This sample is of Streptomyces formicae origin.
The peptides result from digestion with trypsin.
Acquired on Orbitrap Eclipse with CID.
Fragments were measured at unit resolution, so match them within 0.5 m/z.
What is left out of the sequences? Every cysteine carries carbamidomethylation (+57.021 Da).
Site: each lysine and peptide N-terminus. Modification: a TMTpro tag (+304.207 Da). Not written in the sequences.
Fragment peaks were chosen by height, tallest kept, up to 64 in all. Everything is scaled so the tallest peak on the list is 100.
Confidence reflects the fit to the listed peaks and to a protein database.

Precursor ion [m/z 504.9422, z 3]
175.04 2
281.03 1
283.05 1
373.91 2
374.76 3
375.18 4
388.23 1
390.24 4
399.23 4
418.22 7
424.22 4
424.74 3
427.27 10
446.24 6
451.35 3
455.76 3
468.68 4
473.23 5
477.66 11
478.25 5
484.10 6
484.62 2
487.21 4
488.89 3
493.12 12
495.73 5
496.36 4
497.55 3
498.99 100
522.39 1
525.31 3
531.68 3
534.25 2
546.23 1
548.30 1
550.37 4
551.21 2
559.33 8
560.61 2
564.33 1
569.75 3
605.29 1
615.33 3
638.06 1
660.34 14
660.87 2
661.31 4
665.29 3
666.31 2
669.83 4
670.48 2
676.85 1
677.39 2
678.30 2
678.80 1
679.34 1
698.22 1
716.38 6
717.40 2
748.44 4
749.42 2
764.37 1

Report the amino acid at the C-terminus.
Arginine, R.

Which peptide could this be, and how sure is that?
YFTHTLAAER, high

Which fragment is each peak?
y3 375.18
y7^2+ 399.23
b4^2+ 427.27
y4 446.24
b5^2+ 477.66
prec-18^3+ 498.99
b6^2+ 534.25
y5 559.33
b7^2+ 569.75
b2 615.33
y6 660.34
b9^2+ 669.83
b3 716.38
b3 M+1 717.40

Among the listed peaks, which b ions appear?
b2, b3, b4, b5, b6, b7 and b9.

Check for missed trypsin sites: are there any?
The peptide contains none.

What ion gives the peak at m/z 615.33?
You are looking at b2 at m/z 615.33, which corresponds to the first 2 residues (YF), charge 1+.